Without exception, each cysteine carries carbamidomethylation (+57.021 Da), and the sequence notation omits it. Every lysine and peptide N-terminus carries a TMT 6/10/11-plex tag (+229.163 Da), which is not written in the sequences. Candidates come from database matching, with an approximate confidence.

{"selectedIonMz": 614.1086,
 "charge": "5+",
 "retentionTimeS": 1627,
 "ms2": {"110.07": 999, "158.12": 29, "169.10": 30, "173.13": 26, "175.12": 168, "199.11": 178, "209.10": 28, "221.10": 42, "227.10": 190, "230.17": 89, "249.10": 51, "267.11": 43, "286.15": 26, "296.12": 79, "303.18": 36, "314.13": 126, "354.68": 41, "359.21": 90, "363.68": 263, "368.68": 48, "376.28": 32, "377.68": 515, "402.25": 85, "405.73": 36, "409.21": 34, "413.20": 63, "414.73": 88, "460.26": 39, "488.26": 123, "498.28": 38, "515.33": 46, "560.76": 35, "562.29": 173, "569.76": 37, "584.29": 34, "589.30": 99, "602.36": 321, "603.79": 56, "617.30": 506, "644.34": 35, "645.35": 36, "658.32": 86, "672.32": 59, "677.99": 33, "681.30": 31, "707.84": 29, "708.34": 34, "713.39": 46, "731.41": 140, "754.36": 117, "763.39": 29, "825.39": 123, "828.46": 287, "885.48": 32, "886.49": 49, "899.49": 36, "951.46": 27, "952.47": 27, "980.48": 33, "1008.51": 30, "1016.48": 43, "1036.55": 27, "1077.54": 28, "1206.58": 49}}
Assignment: EEEHAPESIVHREEEHAPESIVQR
Confidence: 99%
Modified residues: only the fixed ones
Calculated mass: 3065.5005 Da
Mass error: +2.0 ppm
Bonds covered: 17 of 23
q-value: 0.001
Protein's organism: Mus musculus
Neutral mass: 3065.507 Da
Residues the ladder does not order: P6-E7, I9-E14
Marked peaks: immonium H 110.07, internal AP 169.10, y1 175.12, internal PE-CO 199.11, internal HA 209.10, internal PE 227.10, whole tag 230.17, internal EH-H2O 249.10, internal EH 267.11, y2-NH3 286.15, internal PES-H2O 296.12, y2 303.18, internal PES 314.13, b1 359.21, b4-H2O++ 368.68, b4++ 377.68, y3 402.25, y7-H2O++ 405.73, b5++ 413.20, y7++ 414.73, a2 460.26, b2 488.26, y4 515.33, b8-H2O++ 560.76, b8++ 569.76, a3 589.30, y5 602.36, b3 617.30, y6-H2O 713.39, y6 731.41, b4 754.36, b5 825.39, y7 828.46, y8 899.49, b14++ 951.46, y17++ 1008.51, y9 1036.55

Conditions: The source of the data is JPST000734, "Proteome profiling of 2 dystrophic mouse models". Biological source: Mus musculus. Recorded for this sample: strain: C57BL/6 background; material: tibialis anterior muscle; health: mixed: healthy and Duchenne muscular dystrophy models; time: 80 weeks of age; multiplexed genotypes: wild type, mdx, mdx52 (3 mice each); fraction: IEF fraction 51. The digest was prepared with trypsin. Mass spectrometer Q Exactive, fragmentation HCD.